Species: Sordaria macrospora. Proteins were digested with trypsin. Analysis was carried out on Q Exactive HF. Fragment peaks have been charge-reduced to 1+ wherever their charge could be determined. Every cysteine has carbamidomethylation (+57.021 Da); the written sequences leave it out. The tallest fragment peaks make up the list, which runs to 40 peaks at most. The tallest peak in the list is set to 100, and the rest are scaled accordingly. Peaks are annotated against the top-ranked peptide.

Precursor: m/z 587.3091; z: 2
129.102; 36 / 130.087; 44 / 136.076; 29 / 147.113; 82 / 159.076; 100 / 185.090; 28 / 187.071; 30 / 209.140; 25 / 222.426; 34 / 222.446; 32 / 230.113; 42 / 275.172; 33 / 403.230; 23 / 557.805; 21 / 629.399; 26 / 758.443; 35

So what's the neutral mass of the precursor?
Taking the proton mass 1.00728 off the m/z and then multiplying by 2 gives 1172.604 Da.

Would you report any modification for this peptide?
No reportable modification.

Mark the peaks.
| m/z | ion |
|---|---|
| 147.113 | y1 +K |
| 275.172 | y3 +GA |
| 403.230 | y4 +Q |
| 629.399 | y6 +LI |
| 758.443 | y7 +E |
| 187.071 | b2 +DA |
| 129.102 | y1-H2O |
| 130.087 | y1-NH3 |
| 159.076 | a2 |
| 230.113 | int TQ |

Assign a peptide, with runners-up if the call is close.
DATQELIQGAK
Reliability: confident, 99%

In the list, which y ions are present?
y1, y3, y4, y6 and y7.

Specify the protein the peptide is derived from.
Uncharacterized protein (SMACR_00154, A0A8S8ZMS7), residues 448 to 458.

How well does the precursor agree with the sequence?
The calculated m/z comes out at 587.3091, for an error of -0.1 ppm.

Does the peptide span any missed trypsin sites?
No.